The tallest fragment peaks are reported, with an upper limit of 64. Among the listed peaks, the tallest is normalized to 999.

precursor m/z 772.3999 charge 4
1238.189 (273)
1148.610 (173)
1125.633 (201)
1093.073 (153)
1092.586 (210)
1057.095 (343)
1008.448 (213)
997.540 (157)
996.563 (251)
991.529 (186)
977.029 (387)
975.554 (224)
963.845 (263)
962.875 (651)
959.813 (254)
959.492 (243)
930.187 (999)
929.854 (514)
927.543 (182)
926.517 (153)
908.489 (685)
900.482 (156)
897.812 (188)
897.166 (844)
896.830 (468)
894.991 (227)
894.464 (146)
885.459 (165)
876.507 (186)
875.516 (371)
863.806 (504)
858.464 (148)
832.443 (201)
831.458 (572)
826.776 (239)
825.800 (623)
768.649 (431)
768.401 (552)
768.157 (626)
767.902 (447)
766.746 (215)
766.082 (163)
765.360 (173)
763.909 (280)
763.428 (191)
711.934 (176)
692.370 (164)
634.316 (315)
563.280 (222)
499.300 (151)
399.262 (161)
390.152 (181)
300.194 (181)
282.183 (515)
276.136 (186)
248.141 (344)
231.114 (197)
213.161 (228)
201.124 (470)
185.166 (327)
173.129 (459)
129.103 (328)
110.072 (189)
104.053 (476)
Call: QFMSTPVIMVHPNDTIADTIALMREKK, possible
Observed mass: 3085.570 Da
Ion assignments:
* 104.053 = immonium M
* 110.072 = immonium H
* 129.103 = y1-H2O
* 248.141 = a2
* 276.136 = b2
* 390.152 = b3-NH3
* 399.262 = internal TIAL
* 766.082 = y20³⁺
* 767.902 = parent-H2O⁴⁺
* 768.157 = parent-NH3⁴⁺
* 768.401 = parent-NH3⁴⁺ iso1
* 768.649 = parent-NH3⁴⁺ iso2
* 831.458 = y22³⁺
* 875.516 = y7
* 908.489 = y16²⁺
* 977.029 = y17²⁺
* 1148.610 = y20²⁺
Likely co-fragmented peptide: IVVAYDKTGKPITTHDLEVDGAMAAWMR [z=4] - b2 213.161, y4 563.280, y5 634.316, y6 765.360, y9 1008.448

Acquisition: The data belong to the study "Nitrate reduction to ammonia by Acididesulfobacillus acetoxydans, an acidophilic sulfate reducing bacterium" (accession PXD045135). The sample is from Acididesulfobacillus acetoxydans. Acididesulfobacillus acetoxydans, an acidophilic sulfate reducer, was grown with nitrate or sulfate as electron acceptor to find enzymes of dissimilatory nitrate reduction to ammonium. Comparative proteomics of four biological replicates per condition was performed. Enzymatic digestion was performed using trypsin. For these measurements the instrument was Orbitrap Exploris 480 and fragmentation was done by HCD.